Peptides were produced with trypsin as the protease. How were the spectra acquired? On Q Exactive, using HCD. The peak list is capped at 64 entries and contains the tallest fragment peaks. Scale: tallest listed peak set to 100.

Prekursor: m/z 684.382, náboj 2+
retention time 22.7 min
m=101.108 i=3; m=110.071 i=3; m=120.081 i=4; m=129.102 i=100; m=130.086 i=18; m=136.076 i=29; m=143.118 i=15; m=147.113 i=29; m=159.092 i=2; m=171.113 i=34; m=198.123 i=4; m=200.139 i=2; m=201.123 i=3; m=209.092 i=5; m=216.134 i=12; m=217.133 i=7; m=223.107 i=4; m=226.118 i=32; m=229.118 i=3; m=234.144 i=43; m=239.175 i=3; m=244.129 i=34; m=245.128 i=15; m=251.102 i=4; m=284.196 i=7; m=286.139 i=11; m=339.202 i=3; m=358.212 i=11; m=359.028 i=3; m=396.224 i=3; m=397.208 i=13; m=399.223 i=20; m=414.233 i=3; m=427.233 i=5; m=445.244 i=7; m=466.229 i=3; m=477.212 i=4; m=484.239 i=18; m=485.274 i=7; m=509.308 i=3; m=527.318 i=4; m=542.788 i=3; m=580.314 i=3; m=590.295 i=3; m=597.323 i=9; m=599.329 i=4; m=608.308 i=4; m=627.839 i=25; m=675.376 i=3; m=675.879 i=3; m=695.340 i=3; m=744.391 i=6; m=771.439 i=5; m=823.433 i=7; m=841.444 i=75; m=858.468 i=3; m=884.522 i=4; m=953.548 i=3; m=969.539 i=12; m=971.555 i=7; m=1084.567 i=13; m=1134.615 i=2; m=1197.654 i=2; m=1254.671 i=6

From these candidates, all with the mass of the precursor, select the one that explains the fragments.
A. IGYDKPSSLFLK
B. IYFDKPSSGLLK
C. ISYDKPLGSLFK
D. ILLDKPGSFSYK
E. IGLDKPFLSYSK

Choice E, IGLDKPFLSYSK.

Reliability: 99%
Peaks accounted for: 101.108 imm. K, 120.081 imm. F, 129.102 y1-H2O, 130.086 y1-NH3, 136.076 imm. Y, 143.118 a2, 147.113 y1, 171.113 b2, 201.123 int. LS, 216.134 y2-H2O, 217.133 int. PF-CO, 223.107 int. SY-CO, 229.118 int. LD, 234.144 y2, 244.129 int. DK, 245.128 int. PF, 251.102 int. SY, 284.196 b3, 286.139 int. GLD, 358.212 int. PFL, 397.208 y3, 399.223 b4, 414.233 int. GLDK, 445.244 int. PFLS, 466.229 y4-H2O, 484.239 y4, 485.274 y8++, 509.308 b5-H2O, 527.318 b5, 542.788 y9++, 597.323 y5, 599.329 y10++, 608.308 int. PFLSY, 627.839 y11++, 675.376 p-H2O++, 675.879 p-H2O++ M+1, 695.340 int. PFLSYS, 744.391 y6, 771.439 b7, 823.433 y7-H2O, 841.444 y7, 884.522 b8, 953.548 b9-H2O, 969.539 y8, 971.555 b9, 1084.567 y9, 1134.615 b10, 1197.654 y10, 1254.671 y11